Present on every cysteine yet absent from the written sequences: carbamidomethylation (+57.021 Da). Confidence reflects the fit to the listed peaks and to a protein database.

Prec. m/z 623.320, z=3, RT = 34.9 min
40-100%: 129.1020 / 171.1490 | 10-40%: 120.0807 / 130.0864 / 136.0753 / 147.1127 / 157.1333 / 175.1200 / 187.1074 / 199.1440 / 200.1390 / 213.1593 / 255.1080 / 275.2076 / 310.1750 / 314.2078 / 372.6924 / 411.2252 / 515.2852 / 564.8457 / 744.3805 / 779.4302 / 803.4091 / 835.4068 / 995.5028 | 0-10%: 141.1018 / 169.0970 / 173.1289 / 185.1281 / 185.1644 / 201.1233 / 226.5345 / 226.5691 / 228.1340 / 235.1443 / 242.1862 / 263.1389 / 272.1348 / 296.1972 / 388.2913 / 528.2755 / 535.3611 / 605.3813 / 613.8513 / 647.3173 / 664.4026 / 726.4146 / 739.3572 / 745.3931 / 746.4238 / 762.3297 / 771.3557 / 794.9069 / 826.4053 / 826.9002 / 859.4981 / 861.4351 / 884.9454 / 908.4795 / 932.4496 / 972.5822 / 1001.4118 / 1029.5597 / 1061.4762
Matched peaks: 120.0807 is imm(F), 129.1020 is y1-H2O, 130.0864 is y1-NH3, 147.1127 is y1, 171.1490 is a2, 199.1440 is b2, 275.2076 is y2, 388.2913 is y3, 535.3611 is y4, 664.4026 is y5, 726.4146 is b7, 739.3572 is y13-CH4SO(2+), 771.3557 is y13(2+), 779.4302 is y6, 803.4091 is y14-CH4SO(2+), 826.4053 is y14-H2O(2+), 826.9002 is y14-NH3(2+), 835.4068 is y14(2+), 884.9454 is y15(2+), 908.4795 is y7, 995.5028 is y8
Peptide call: VVKDLNGM[Oxidation]SEDEFLKK
How sure: 99%
Competing matches: none found
Modifications: oxidation on M8 | Molecular formula: C81H134N20O28S | Theoretical neutral mass: 1866.9397 Da | From protein: DUF1015 domain-containing protein (Ferpe_0324, H9UAC2) | Residues: 257-272

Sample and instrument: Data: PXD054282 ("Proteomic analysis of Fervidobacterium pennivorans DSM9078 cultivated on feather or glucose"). Sample from Fervidobacterium pennivorans DSM 9078. Conditions of this sample: strain: DSM 9078; genome: CP003260. The protease here was trypsin. MS instrument: Orbitrap Exploris 480.